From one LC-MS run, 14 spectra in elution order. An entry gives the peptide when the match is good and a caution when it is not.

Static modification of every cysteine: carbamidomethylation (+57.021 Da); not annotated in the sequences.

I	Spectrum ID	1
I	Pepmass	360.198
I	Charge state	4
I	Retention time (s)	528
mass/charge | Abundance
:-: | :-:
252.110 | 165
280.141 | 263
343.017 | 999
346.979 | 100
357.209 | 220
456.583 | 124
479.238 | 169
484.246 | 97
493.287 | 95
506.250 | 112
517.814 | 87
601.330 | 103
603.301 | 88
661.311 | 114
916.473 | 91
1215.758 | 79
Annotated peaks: none
Possible peptides: no peptide assigned

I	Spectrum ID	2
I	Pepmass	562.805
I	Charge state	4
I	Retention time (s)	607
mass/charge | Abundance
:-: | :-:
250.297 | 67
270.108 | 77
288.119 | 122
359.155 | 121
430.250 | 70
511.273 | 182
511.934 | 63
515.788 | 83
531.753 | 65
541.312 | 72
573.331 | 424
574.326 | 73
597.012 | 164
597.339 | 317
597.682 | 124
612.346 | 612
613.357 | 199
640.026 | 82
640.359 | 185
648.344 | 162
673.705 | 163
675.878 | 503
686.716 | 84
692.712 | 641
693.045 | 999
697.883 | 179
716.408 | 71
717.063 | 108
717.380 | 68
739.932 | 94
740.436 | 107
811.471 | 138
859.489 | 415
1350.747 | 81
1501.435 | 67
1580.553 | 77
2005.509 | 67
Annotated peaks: none
Possible peptides: no reliable match

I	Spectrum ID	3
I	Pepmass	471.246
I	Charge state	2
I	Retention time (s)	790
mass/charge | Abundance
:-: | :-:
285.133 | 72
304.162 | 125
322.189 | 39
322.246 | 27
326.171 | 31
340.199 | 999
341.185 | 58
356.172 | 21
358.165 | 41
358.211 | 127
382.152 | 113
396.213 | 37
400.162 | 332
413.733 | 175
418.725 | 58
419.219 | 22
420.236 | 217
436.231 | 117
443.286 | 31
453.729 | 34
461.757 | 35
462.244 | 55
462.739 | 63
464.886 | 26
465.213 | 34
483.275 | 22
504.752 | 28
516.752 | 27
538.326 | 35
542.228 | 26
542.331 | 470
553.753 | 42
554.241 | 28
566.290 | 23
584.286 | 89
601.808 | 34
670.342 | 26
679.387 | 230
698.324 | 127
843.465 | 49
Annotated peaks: none
Possible peptides: unknown

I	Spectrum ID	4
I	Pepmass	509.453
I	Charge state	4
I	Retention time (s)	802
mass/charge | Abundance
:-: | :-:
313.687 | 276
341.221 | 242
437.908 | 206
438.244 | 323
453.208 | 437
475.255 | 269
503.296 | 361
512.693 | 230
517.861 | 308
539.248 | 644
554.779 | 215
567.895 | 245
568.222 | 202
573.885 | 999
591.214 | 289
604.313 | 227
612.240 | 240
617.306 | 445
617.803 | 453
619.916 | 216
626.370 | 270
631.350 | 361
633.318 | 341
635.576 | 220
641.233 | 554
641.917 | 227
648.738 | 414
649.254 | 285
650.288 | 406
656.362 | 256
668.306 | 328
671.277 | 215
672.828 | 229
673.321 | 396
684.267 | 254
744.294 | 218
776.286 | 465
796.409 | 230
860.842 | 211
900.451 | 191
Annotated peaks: none
Possible peptides: none found

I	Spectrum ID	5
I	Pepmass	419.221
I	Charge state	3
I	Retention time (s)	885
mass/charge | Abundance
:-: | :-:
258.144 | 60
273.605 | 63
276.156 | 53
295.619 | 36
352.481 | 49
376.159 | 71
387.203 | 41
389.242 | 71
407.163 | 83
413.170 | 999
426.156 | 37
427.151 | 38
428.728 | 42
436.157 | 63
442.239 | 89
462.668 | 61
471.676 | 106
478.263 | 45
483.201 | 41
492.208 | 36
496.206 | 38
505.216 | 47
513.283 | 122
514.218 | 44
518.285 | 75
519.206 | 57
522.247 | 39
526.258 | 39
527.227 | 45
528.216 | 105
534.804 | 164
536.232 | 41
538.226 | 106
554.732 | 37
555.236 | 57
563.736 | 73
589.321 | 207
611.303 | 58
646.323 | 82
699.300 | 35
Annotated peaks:
646.323,y5
442.239,b4
513.283,b5 +A
Possible peptides: {"VRADAPPDTWK": 0.60, "other": 0.40}

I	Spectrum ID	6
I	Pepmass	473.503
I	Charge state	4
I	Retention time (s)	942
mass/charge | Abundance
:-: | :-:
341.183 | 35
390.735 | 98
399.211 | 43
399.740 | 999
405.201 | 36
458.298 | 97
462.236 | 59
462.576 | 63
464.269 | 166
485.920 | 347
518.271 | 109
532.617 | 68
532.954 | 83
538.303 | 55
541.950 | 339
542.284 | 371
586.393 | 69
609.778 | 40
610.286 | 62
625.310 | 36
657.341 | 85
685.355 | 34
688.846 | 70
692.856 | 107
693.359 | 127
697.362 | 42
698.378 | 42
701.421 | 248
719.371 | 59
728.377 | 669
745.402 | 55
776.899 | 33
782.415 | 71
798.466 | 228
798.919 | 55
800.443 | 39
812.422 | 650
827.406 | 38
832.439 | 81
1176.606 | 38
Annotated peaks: none
Possible peptides: no reliable match

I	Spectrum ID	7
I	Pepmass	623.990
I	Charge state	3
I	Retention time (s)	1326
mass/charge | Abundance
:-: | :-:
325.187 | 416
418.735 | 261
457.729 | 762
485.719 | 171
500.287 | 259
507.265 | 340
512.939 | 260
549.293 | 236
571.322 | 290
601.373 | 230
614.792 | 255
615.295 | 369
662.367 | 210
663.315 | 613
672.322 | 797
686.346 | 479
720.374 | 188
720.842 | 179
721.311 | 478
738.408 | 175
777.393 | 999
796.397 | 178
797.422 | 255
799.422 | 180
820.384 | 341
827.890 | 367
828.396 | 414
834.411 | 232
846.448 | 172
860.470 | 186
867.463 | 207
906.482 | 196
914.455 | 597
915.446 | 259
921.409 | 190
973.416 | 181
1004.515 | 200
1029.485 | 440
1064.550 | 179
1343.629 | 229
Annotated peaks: none
Possible peptides: no reliable match

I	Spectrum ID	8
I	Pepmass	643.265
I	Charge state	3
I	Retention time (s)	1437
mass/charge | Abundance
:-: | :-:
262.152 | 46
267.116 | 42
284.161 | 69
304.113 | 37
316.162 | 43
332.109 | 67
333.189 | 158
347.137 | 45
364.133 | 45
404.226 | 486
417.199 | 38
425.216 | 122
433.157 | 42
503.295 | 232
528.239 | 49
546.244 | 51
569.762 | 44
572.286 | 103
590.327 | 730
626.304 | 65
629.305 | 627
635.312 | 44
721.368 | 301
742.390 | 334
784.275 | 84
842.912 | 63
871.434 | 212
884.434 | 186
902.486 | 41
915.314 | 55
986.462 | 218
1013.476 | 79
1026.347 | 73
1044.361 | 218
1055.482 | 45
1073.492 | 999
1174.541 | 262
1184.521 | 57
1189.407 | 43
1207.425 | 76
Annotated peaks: none
Possible peptides: no confident match

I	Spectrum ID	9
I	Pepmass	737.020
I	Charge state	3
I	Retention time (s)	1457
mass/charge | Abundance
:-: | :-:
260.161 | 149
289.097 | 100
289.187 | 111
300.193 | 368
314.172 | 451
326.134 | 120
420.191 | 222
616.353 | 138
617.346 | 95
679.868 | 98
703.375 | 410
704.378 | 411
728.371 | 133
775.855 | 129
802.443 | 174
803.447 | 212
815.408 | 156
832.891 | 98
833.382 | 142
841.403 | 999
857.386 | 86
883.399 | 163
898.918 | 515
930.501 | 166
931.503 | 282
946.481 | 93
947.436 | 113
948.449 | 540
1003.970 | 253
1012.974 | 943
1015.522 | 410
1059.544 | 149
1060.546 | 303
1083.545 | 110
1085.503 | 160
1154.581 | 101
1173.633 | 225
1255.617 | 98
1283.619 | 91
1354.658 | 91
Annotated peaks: none
Possible peptides: not identified

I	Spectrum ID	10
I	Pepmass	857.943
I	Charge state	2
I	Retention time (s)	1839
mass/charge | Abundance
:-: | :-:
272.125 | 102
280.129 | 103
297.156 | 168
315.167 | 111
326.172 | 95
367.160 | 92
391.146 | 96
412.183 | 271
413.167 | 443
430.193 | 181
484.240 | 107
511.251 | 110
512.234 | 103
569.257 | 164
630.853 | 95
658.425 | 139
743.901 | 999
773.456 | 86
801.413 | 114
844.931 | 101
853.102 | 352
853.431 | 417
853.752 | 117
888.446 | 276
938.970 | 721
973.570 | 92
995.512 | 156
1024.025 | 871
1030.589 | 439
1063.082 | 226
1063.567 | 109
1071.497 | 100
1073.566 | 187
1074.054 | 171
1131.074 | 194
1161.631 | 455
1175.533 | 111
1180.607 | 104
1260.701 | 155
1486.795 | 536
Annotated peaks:
1486.795,y14
743.901,y14²⁺
801.413,y15²⁺ +D
Possible peptides: {"LDARLDGVSREAGEAR": 0.15, "LDPGSSVEDSDVLLLR": 0.10, "other": 0.75}
The fragments do not clearly separate these candidates.

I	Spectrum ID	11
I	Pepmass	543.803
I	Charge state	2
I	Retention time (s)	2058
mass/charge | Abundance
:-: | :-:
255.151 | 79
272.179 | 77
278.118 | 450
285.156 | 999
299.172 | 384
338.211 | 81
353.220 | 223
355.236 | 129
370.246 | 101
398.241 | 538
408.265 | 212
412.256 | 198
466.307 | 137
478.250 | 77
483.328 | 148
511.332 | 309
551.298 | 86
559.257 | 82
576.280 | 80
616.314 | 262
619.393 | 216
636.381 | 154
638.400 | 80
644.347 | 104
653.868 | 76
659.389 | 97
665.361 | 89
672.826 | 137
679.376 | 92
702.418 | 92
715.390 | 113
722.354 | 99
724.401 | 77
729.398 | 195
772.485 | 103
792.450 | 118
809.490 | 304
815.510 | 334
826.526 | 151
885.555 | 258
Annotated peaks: none
Possible peptides: not identified

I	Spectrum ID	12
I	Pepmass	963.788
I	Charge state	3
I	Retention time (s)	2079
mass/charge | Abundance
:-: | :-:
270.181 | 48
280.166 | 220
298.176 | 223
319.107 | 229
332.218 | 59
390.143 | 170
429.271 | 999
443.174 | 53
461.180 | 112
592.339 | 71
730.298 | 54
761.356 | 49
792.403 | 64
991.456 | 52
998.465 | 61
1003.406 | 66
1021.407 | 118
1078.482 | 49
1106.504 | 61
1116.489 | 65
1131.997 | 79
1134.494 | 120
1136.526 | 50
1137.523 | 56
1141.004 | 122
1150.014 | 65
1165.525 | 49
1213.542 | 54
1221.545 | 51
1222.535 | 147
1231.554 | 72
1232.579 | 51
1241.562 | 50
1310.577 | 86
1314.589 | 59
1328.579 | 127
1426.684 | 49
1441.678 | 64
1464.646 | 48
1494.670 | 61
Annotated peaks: none
Possible peptides: unassigned

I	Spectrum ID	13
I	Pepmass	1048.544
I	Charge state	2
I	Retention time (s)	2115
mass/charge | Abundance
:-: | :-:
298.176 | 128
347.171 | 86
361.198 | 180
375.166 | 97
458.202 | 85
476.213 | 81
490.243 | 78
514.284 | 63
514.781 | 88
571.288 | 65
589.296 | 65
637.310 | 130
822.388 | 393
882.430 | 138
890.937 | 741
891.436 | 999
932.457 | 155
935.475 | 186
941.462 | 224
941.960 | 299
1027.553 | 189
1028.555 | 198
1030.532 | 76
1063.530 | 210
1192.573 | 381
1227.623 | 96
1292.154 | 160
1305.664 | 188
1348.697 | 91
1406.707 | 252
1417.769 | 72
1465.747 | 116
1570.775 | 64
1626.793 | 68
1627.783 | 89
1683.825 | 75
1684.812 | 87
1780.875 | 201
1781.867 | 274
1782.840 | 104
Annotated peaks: none
Possible peptides: not identified
A peptide near this m/z would explain some peaks: ITTPGGYTIEQLGQFEWR, charge 2, m/z 1048.53; its peaks: y2 361.198, y3 490.243, y4 637.310, y6 822.388, y7 935.475, y8 1063.530, y9 1192.573, y10 1305.664, y11 1406.707, y13 1626.793, y15 1780.875

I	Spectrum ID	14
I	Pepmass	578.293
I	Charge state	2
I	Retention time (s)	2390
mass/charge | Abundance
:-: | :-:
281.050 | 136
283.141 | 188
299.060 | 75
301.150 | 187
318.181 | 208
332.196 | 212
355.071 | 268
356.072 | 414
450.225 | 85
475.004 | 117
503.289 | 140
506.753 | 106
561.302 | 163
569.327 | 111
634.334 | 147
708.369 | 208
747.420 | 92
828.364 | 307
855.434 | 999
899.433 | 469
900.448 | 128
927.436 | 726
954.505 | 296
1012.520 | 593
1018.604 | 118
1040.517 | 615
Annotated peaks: none
Possible peptides: no confident match

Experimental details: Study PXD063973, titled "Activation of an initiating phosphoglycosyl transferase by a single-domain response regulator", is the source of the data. The material is from Myxococcus xanthus DK 1622. Conditions of this sample: strain: DK1622 background; material: cells. Protein cleavage by trypsin. For these measurements the instrument was Orbitrap Exploris 480 and fragmentation was done by HCD.